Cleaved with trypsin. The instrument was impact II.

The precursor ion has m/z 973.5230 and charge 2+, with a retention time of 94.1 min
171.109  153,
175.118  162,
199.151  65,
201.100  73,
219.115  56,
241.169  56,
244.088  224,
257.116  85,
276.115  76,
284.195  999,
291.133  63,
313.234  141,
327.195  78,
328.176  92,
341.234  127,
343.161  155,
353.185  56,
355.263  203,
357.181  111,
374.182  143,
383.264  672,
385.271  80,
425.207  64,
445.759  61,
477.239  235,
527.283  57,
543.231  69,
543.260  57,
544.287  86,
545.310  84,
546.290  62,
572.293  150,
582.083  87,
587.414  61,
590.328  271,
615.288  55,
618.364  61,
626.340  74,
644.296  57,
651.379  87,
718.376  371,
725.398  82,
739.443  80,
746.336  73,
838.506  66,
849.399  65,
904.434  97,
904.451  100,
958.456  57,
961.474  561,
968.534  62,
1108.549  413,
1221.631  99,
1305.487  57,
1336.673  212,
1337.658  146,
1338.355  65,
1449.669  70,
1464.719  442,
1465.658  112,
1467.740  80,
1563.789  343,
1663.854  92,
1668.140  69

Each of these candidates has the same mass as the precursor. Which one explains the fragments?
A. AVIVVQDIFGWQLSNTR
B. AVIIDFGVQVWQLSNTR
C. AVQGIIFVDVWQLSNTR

A

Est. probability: 99%
Explained peaks: 171.109 (b2), 175.118 (y1), 284.195 (b3), 343.161 (internal-VQD), 383.264 (b4), 477.239 (y4), 590.328 (y5), 718.376 (y6), 838.506 (b8), 904.451 (y7), 961.474 (y8), 968.534 (b9-NH3), 1108.549 (y9), 1221.631 (y10), 1336.673 (y11), 1464.719 (y12), 1563.789 (y13)